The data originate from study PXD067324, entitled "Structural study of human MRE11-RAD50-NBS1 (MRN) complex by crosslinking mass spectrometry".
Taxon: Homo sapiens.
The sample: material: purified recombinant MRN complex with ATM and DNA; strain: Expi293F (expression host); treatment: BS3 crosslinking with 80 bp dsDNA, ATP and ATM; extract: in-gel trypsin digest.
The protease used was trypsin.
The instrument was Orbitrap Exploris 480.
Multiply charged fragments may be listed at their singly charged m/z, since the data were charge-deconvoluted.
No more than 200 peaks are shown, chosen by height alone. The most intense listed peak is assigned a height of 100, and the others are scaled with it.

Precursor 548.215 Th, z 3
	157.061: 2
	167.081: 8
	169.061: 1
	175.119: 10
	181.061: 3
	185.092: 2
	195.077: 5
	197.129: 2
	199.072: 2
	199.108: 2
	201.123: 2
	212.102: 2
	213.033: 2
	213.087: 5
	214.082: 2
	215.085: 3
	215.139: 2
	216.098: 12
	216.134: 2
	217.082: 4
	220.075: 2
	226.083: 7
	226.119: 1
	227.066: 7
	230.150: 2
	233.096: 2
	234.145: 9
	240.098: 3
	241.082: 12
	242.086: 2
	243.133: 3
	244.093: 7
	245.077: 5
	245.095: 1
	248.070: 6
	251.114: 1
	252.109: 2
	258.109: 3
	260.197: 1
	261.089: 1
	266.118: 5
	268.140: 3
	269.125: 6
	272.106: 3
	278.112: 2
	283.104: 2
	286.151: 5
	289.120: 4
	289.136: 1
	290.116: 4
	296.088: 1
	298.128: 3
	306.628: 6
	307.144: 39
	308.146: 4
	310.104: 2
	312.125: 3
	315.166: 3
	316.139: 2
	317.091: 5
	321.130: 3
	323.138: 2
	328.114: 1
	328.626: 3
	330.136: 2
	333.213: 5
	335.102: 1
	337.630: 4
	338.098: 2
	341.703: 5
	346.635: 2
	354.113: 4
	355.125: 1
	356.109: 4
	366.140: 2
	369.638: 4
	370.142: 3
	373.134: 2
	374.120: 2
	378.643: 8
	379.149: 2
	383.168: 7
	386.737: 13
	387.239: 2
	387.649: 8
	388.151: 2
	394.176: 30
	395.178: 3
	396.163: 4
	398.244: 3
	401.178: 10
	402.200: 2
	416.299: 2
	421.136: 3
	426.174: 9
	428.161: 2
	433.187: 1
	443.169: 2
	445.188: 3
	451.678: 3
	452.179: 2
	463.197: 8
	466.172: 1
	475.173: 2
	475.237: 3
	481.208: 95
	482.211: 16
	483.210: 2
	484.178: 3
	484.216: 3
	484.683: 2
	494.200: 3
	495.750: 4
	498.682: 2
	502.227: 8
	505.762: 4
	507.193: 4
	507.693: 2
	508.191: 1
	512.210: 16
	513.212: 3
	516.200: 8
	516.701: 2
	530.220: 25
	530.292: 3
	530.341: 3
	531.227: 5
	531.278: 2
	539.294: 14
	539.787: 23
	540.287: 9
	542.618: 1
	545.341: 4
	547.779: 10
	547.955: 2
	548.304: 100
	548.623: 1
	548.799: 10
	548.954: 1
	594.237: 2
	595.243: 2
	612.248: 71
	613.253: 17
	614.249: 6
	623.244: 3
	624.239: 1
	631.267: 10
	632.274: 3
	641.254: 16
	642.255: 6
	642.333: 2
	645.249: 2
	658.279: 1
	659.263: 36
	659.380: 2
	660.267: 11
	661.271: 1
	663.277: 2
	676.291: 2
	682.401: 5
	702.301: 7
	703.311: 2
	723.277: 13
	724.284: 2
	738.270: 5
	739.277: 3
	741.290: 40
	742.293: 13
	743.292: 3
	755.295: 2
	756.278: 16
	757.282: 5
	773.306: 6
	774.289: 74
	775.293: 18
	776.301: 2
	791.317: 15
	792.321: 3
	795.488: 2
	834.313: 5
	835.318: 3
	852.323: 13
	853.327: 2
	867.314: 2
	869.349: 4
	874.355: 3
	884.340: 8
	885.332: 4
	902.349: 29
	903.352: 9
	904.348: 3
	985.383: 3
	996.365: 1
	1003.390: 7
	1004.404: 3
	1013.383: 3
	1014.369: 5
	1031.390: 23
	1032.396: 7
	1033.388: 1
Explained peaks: 307.144 [y2+] | 394.176 [y3+] | 481.208 [y4+] | 612.248 [y5+] | 306.628 [y5++] | 741.290 [y6+] | 869.349 [y7+] | 286.151 [b2+] | 401.178 [b3+] | 530.220 [b4+] | 659.263 [b5+] | 330.136 [b5++] | 774.289 [b6+] | 387.649 [b6++] | 902.349 [b7+] | 451.678 [b7++] | 1031.390 [b8+] | 516.200 [b8++] | 290.116 [y2-NH3+] | 463.197 [y4-H2O+] | 594.237 [y5-H2O+] | 723.277 [y6-H2O+] | 852.323 [y7-NH3+] | 426.174 [y7-H2O++] | 484.178 [y8-NH3++] | 268.140 [b2-H2O+] | 269.125 [b2-NH3+] | 383.168 [b3-H2O+] | 512.210 [b4-H2O+] | 641.254 [b5-H2O+] | 321.130 [b5-H2O++] | 756.278 [b6-H2O+] | 378.643 [b6-H2O++] | 884.340 [b7-H2O+] | 443.169 [b7-NH3++] | 1013.383 [b8-H2O+] | 1014.369 [b8-NH3+] | 507.193 [b8-H2O++] | 502.227 [a4+] | 631.267 [a5+] | 874.355 [a7+] | 1003.390 [a8+] | 216.098 [N(+0.98)Q-CO internal] | 217.082 [DE-CO internal] | 220.075 [SC(+57.02)-CO internal] | 227.066 [DE-H2O internal] | 233.096 [EM-CO internal] | 240.098 [QE-H2O internal] | 244.093 [N(+0.98)Q internal] | 245.077 [DE internal] | 248.070 [SC(+57.02) internal] | 258.109 [QE internal] | 261.089 [EM internal] | 317.091 [SSC(+57.02)-H2O internal] | 335.102 [SSC(+57.02) internal] | 355.125 [EN(+0.98)Q-H2O internal] | 356.109 [DEE-H2O internal] | 373.134 [EN(+0.98)Q internal] | 374.120 [DEE internal] | 245.095 [N(+0.98)Q internal iso1] | 308.146 [y2+ iso1] | 379.149 [b6-H2O++ iso1] | 388.151 [b6++ iso1] | 395.178 [y3+ iso1] | 452.179 [b7++ iso1] | 482.211 [y4+ iso1] | 483.210 [y4+ iso2] | 484.683 [y8-NH3++ iso1] | 507.693 [b8-H2O++ iso1] | 508.191 [b8-H2O++ iso2] | 513.212 [b4-H2O+ iso1] | 516.701 [b8++ iso1] | 531.227 [b4+ iso1] | 613.253 [y5+ iso1] | 632.274 [a5+ iso1] | 642.255 [b5-H2O+ iso1] | 660.267 [b5+ iso1] | 661.271 [b5+ iso2] | 724.284 [y6-H2O+ iso1] | 742.293 [y6+ iso1] | 743.292 [y6+ iso2] | 757.282 [b6-H2O+ iso1] | 775.293 [b6+ iso1] | 776.301 [b6+ iso2] | 853.327 [y7-NH3+ iso1] | 903.352 [b7+ iso1] | 904.348 [b7+ iso2] | 1032.396 [b8+ iso1]
Best hit: ERDEEN(+0.98)QEMSSC(+57.02)K [99%]
Chemical formula: C61H99N19O30S2
Calculated monoisotopic mass: 1641.6247 Da
Intensity explained: 64%
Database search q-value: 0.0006
Protein's organism: Homo sapiens
Residues the ladder does not order: E1-R2, C12-K13